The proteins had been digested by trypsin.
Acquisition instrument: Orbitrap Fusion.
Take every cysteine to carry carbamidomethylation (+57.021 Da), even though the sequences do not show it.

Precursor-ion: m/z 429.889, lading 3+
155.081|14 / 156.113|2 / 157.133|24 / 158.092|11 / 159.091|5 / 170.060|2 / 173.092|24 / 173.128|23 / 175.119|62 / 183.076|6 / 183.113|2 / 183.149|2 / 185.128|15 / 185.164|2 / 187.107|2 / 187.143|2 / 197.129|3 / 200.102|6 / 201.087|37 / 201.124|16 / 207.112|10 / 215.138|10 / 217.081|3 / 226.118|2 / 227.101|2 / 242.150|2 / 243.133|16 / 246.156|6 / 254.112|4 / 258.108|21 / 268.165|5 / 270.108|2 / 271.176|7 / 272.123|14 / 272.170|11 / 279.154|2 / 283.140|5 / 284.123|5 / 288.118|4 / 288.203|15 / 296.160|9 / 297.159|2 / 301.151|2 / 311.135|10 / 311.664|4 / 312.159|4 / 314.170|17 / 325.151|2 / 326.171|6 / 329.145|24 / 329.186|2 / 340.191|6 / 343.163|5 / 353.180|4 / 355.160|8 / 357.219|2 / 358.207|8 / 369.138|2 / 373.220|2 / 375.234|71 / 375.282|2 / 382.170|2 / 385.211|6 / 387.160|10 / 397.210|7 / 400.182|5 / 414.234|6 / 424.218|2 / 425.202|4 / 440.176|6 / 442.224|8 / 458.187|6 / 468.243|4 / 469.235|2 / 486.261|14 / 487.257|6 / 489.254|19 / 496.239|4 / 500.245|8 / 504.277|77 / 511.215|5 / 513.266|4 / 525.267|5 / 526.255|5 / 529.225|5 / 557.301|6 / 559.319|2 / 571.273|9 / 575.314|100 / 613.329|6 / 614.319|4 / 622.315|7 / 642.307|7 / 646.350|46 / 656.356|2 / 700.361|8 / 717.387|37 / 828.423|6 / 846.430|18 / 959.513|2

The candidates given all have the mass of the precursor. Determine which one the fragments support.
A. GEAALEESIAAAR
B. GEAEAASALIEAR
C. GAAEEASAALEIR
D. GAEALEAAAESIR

D, sequence GAEALEAAAESIR.

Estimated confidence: 99%
Assignments: y1+ at 175.12, y2+ at 288.20, y3+ at 375.23, y4+ at 504.28, y5+ at 575.31, y6+ at 646.35, y7+ at 717.39, y8+ at 846.43, y9+ at 959.51, b3+ at 258.11, b4+ at 329.15, b5+ at 442.22, b6+ at 571.27, b7+ at 642.31, y1-NH3+ at 158.09, y2-NH3+ at 271.18, y3-NH3+ at 358.21, y4-H2O+ at 486.26, y5-H2O+ at 557.30, y5-H2O++ at 279.15, y7-NH3+ at 700.36, y8-H2O+ at 828.42, b4-H2O+ at 311.14, a4+ at 301.15, a5+ at 414.23, precursor-NH3+++ at 424.22, internal AL-CO at 157.13, internal AE-CO at 173.09, internal SI-CO at 173.13, internal AE-H2O at 183.08, internal SI-H2O at 183.11, internal AL at 185.13, internal AE at 201.09, internal SI at 201.12, internal LE-CO at 215.14, internal ES at 217.08, internal LE at 243.13, internal AEA-H2O at 254.11, internal AES-H2O at 270.11, internal AEA at 272.12, internal AES at 288.12, internal EAL-H2O at 296.16, internal EAL at 314.17, internal EAAA at 343.16